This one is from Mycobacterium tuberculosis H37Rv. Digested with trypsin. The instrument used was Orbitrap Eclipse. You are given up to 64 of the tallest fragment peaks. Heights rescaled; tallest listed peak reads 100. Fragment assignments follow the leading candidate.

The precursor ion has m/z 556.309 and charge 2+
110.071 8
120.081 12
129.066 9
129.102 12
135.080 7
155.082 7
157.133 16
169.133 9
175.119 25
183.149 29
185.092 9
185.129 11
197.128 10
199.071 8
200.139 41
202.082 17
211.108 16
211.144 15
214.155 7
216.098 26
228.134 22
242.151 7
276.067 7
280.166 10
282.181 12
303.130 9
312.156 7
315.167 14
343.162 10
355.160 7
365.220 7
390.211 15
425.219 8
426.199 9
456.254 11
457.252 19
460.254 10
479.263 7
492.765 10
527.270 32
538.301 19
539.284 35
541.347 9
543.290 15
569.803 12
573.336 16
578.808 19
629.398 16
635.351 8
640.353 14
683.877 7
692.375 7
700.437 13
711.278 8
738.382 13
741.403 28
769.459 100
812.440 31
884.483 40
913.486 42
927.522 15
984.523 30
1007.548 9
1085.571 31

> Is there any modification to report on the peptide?
The answer is no.

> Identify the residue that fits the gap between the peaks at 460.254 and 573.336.
The gap is 113.082, which matches leucine or isoleucine (L/I), residue mass 113.084.

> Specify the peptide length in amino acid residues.
The peptide has 10 residues.

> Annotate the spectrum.
175.12 = y1 +R, 460.25 = y4 +VGE, 573.34 = y5 +L, 769.46 = y7 +PV, 884.48 = y8 +D, 228.13 = b2 +NL, 343.16 = b3 +D, 539.28 = b5 +PV, 211.11 = b2-NH3, 200.14 = a2, 315.17 = a3, 312.16 = internal-DPV

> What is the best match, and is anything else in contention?
NLDPVLVGER - high, 99%

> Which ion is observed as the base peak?
m/z 769.459: y7, the last 7 residues (PVLVGER), charge 1+.

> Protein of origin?
Hydrogenobyrinate a,c-diamide synthase (cobB, P9WP97), residues 60 to 69.

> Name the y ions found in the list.
y1, y4, y5, y7 and y8.